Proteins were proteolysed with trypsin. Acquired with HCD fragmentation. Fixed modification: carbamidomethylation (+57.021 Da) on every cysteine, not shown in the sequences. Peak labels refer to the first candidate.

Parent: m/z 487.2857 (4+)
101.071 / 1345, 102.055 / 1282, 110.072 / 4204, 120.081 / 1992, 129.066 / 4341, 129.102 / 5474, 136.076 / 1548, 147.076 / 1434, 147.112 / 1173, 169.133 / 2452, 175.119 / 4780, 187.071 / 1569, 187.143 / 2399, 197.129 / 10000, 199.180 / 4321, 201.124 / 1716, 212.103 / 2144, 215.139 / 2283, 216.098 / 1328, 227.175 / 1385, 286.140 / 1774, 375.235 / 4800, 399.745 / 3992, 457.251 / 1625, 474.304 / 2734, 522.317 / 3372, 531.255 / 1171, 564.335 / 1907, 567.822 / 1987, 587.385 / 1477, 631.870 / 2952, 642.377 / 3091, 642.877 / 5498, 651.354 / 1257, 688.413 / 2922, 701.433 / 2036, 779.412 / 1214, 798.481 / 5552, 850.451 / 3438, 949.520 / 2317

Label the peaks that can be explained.
175.12 (y1); 375.24 (y3); 474.30 (y4); 587.39 (y5); 701.43 (y6); 798.48 (y7); 399.75 (y7++); 567.82 (y10++); 631.87 (y11++); 688.41 (y12++); 102.06 (a1); 215.14 (a2); 101.07 (immonium Q); 110.07 (immonium H)

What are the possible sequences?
{"EINTILKAQHPNIVTVR": 0.99}